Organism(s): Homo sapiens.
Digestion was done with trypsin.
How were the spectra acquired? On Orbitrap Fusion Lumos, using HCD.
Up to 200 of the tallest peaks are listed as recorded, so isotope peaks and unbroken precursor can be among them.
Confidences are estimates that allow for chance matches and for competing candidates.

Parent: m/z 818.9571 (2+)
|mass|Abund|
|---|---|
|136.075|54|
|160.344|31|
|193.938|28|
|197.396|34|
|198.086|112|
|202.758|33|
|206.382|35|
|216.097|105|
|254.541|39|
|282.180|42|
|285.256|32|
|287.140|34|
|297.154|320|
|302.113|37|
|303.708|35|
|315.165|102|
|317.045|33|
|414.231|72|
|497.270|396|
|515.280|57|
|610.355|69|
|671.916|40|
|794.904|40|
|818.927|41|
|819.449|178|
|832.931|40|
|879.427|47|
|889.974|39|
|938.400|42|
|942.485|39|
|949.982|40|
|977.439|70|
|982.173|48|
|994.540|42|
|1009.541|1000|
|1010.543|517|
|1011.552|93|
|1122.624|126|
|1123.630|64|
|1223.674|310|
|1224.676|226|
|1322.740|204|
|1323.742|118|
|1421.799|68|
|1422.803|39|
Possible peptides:
* (cam)-ASVVTLPVYLNFTR - 0.35
* another sequence or form - 0.65
Neutral mass: 1635.900 Da
Fragment matches: y8 at 1009.54; y9 at 1122.62; y10 at 1223.67; y11 at 1322.74; y12 at 1421.80; b2 at 216.10; b3 at 315.17; b4 at 414.23; b5 at 515.28; b2-18 at 198.09; b3-18 at 297.15; b5-18 at 497.27; b6-18 at 610.36; Y immonium at 136.08; y8 iso1 at 1010.54; y8 iso2 at 1011.55; y9 iso1 at 1123.63; y10 iso1 at 1224.68; y11 iso1 at 1323.74; y12 iso1 at 1422.80